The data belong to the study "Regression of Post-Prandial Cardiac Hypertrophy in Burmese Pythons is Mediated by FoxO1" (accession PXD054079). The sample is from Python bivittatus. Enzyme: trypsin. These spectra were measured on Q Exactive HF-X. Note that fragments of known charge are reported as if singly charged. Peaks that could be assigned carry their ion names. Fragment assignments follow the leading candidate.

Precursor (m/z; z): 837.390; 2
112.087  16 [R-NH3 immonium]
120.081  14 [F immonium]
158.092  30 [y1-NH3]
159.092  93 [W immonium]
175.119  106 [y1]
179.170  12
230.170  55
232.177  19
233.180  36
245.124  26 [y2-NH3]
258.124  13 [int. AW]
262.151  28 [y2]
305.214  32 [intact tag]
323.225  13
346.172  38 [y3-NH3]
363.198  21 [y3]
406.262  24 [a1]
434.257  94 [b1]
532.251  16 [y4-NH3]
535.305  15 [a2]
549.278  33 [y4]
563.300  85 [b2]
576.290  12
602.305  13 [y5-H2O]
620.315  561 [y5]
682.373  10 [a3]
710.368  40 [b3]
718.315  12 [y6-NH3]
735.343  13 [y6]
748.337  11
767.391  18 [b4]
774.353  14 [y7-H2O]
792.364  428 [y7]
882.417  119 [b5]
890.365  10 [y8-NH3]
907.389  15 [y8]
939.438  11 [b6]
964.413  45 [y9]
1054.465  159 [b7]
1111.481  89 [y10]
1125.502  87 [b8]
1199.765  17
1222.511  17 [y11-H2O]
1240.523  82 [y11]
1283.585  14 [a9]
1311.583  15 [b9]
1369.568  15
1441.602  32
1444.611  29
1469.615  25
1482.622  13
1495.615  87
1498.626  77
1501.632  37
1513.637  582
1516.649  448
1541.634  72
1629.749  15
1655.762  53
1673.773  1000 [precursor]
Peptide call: (tmtpro)-EEFGDGDAWTSR
Confidence in the match: high
Mods: a TMTpro tag on the N-terminus | Bonds covered: 11 of 11 | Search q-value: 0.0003 | Organism: Python bivittatus